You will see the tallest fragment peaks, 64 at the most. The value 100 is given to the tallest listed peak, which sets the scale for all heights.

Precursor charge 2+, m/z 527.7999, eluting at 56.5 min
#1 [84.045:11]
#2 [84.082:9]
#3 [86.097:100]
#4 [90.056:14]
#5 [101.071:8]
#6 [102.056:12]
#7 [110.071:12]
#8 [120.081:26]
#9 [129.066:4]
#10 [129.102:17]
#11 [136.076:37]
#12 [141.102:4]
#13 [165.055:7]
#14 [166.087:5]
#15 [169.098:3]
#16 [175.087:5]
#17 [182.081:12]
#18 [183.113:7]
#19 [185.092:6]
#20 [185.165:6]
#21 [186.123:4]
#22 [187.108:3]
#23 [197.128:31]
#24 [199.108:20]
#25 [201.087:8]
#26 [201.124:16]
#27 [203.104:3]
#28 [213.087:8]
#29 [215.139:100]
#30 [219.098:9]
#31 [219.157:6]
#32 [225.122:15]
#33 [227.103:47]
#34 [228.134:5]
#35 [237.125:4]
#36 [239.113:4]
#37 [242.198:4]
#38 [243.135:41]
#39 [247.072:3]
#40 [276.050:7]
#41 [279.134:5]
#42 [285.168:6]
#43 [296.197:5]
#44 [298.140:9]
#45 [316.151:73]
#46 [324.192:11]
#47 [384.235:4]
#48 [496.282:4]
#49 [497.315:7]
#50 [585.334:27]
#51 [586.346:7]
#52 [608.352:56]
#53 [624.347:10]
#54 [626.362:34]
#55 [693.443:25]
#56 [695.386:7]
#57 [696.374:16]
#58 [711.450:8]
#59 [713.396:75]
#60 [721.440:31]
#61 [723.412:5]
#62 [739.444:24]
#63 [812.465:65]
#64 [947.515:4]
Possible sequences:
* ELVQRIPEA (0.99)
Molecular formula: C46H79N13O15
Theoretical neutral mass: 1053.5819 Da
Matched intensity: 72%
Cleavages seen: 7 of 8
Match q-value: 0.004
Source protein: Centrosomal protein of 170 kDa protein B (CEP170B, Q9Y4F5)
Protein positions: 1381-1389
Species: Homo sapiens
Residues whose order the peaks leave open: E1-L2
Interpreted peaks: 84.045 = Imm-E-H2O, 86.097 = Imm-L/I, 90.056 = y1, 101.071 = Imm-Q, 102.056 = a1, 199.108 = internal PE-CO, 201.087 = y2-H2O, 215.139 = a2, 219.098 = y2, 225.122 = b2-H2O, 227.103 = internal PE, 228.134 = internal VQ, 243.135 = b2, 285.168 = internal QR, 298.140 = y3-H2O, 316.151 = y3, 324.192 = b3-H2O, 384.235 = internal VQR, 585.334 = y5, 608.352 = b5-H2O, 626.362 = b5, 695.386 = y6-H2O, 696.374 = y6-NH3, 711.450 = a6, 713.396 = y6, 721.440 = b6-H2O, 739.444 = b6, 812.465 = y7

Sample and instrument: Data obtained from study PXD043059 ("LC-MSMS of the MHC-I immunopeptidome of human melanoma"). Sample origin: Homo sapiens. Conditions of this sample: extract: MHC class I immunoprecipitated peptides. No protease digestion was performed before the peptides were measured. Note that the instrument was orbitrap.